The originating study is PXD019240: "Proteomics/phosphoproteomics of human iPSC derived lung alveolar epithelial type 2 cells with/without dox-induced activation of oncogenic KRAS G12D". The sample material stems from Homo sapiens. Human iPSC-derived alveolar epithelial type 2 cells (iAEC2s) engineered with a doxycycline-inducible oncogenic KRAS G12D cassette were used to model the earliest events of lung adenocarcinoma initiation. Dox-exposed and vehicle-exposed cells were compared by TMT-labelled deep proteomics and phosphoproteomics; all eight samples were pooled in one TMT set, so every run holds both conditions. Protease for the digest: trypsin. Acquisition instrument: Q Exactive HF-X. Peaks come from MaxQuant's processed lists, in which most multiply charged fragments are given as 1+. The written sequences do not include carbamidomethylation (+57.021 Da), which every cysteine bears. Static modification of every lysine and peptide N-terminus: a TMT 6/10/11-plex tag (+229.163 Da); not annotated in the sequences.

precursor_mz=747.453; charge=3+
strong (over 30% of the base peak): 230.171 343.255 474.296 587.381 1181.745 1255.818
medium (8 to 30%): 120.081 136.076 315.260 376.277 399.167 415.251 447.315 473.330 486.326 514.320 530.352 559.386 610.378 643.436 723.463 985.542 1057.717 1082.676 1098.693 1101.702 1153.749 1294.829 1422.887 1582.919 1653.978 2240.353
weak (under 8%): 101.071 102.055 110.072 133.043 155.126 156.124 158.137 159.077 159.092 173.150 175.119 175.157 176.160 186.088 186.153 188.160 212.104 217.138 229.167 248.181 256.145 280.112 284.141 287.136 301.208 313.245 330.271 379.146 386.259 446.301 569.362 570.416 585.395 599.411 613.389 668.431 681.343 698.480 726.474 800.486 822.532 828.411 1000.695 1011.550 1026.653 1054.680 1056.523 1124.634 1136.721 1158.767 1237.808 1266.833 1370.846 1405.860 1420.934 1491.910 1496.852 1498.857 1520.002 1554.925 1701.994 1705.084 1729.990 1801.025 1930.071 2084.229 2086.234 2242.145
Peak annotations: imm. W (159.092), whole tag (230.171), a1 (315.260), b1 (343.255), y1 (376.277), internal-PWD (399.167), a2 (446.301), y2 (473.330), b2 (474.296), y3 (530.352), a3 (559.386), internal-GKIG (585.395), b3 (587.381), internal-PTGK (613.389), y4 (643.436), internal-PTGKI (726.474), b6 (985.542), y5 (1000.695), y6 (1057.717), y7 (1158.767), y8-18 (1237.808), y8 (1255.818), y9 (1370.846), y11 (1653.978), precursor (2240.353)
ID: IMLPWDPTGKIGPK
Confidence: 99%
Elemental formula: C97[13C]12H177N20[15N]3O24S
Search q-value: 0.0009
Protein's organism: Homo sapiens
Precursor neutral mass: 2239.337 Da
Order taken from the database: P4-W5